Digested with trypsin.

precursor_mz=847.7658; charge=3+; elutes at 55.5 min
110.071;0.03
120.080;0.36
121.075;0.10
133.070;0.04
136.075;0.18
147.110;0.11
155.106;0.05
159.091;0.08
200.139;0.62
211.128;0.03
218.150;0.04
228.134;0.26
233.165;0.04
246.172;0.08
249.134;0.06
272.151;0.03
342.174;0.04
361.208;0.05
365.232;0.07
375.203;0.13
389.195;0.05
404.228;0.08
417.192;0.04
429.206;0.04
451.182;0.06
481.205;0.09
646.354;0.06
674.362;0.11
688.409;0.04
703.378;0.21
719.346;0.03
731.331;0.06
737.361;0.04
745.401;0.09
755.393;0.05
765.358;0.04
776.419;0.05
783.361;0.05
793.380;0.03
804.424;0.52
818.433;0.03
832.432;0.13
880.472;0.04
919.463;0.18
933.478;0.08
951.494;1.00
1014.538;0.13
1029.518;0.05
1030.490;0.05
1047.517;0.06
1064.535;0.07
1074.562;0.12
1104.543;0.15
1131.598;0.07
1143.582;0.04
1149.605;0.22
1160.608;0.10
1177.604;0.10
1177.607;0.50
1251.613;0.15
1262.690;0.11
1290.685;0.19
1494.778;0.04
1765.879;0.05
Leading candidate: IGTLFRPDNYIFGQSSAGNVWAK - 99%
Calculated mass: 2540.2812 Da
Error: -2.2 ppm
Intensity explained: 43%
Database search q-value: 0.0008
What each peak is:
y1	147.110
y2	218.150
y3	404.228
y6	674.362
y7	745.401
y8	832.432
y9	919.463
y10	1047.517
y11	1104.543
y12	1251.613
b6	688.409
b9	1014.538
b10	1177.604
b11	1290.685
b13	1494.778
y2-H2O	200.139
y10-H2O	1029.518
y10-NH3	1030.490
a10	1149.605
a11	1262.690
internal-AGNV	342.174
F immonium	120.080
Y immonium	136.075
W immonium	159.091